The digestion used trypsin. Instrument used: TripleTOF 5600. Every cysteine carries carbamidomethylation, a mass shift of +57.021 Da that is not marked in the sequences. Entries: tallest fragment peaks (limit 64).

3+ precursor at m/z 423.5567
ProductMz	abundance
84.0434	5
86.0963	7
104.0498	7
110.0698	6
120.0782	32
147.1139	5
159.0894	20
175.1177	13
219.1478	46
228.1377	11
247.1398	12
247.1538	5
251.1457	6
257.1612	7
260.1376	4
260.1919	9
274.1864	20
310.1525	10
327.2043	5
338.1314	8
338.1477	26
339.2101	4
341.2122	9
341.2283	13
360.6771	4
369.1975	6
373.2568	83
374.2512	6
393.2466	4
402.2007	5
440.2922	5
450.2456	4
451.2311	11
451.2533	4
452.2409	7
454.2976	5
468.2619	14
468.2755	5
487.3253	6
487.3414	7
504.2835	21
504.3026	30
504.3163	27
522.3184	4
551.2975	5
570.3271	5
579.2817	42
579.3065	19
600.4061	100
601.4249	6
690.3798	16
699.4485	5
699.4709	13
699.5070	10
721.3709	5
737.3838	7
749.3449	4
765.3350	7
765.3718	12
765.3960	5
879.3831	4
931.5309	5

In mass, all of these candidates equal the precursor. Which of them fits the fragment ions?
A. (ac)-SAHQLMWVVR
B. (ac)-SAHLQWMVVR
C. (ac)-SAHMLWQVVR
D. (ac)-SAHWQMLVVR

B = (ac)-SAHLQWMVVR. How many b and y ions match? 7 for A, 10 for B, 5 for C and 5 for D.

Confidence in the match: near certain
Peak assignments:
| m/z | ion |
|---|---|
| 84.0434 | imm Q-NH3 |
| 86.0963 | imm L/I |
| 110.0698 | imm H |
| 159.0894 | imm W |
| 175.1177 | y1 |
| 257.1612 | y2-NH3 |
| 274.1864 | y2 |
| 310.1525 | a3 |
| 338.1477 | b3 |
| 373.2568 | y3 |
| 450.2456 | AHLQ internal |
| 451.2311 | b4 |
| 504.3026 | y4 |
| 551.2975 | a5 |
| 579.2817 | b5 |
| 690.3798 | y5 |
| 765.3718 | b6 |
| 879.3831 | b7-NH3 |
| 931.5309 | y7 |